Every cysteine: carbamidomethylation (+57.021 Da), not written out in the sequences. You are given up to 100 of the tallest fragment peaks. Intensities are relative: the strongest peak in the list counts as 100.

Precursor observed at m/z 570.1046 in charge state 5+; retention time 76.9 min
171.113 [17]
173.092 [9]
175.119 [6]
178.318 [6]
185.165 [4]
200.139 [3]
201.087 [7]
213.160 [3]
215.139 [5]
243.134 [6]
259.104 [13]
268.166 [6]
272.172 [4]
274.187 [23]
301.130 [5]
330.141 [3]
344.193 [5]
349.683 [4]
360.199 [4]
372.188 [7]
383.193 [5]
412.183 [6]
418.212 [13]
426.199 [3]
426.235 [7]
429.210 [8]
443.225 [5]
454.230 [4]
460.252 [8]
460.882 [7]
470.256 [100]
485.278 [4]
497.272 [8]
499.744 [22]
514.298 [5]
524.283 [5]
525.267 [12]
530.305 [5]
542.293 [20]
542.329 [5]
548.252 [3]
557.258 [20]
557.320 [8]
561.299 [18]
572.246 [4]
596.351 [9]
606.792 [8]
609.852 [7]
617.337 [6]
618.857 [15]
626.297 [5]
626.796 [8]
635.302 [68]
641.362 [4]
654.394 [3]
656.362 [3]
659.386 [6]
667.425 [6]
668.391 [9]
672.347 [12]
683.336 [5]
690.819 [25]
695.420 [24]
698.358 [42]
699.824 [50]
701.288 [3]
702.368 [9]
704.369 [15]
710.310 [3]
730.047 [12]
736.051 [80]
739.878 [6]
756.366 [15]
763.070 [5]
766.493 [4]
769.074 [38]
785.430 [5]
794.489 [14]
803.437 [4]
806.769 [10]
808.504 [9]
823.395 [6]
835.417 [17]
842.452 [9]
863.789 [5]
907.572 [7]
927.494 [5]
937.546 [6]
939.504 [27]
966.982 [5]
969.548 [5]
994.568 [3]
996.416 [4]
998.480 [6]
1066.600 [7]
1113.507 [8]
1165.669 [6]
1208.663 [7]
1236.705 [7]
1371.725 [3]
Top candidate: VASGNLVTARPIGVLEGVDYHHTGEVR (99%)
Modifications: none
Calculated mass: 2845.4835 Da
Precursor mass error: +1.1 ppm
Matched intensity: 63%
Backbone bonds with an ion: 21 of 26
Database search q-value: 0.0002
Neutral mass: 2845.487 Da
Annotation: 175.119 is y1 | 274.187 is y2 | 460.252 is y4 | 561.299 is y5 | 698.358 is y6 | 349.683 is y6++ | 835.417 is y7 | 418.212 is y7++ | 998.480 is y8 | 499.744 is y8++ | 1113.507 is y9 | 557.258 is y9++ | 606.792 is y10++ | 635.302 is y11++ | 699.824 is y12++ | 756.366 is y13++ | 702.368 is y19+++ | 736.051 is y20+++ | 769.074 is y21+++ | 806.769 is y22+++ | 863.789 is y24+++ | 171.113 is b2 | 429.210 is b5 | 542.293 is b6 | 641.362 is b7 | 969.548 is b10 | 485.278 is b10++ | 1066.600 is b11 | 1236.705 is b13 | 618.857 is b13++ | 668.391 is b14++ | 443.225 is y4-NH3 | 548.252 is y9-H2O++ | 626.297 is y11-H2O++ | 690.819 is y12-H2O++ | 412.183 is b5-NH3 | 524.283 is b6-H2O | 525.267 is b6-NH3 | 609.852 is b13-H2O++ | 659.386 is b14-H2O++ | 514.298 is a6 | 173.092 is internal TA | 185.165 is internal LV-CO | 213.160 is internal LV | 215.139 is internal LE-CO | 243.134 is internal LE | 259.104 is internal SGN | 268.166 is internal PIG | 301.130 is internal YH | 330.141 is internal ASGN | 372.188 is internal SGNL | 626.796 is y11-H2O++ 13C
Probably mixed in: AEPGIDWVPR [z=2] - 201.087 is b2 | 272.172 is y2 | 557.320 is y4 | 672.347 is y5 | 785.430 is y6 | 842.452 is y7 | 939.504 is y8

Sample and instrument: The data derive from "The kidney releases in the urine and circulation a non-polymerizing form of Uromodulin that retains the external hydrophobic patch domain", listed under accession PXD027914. The sample: organism: Homo sapiens; method: Orbitrap Fusion Lumos, trypsin digest, EThcD. The proteins underwent trypsin digestion. How were the ions fragmented? By HCD.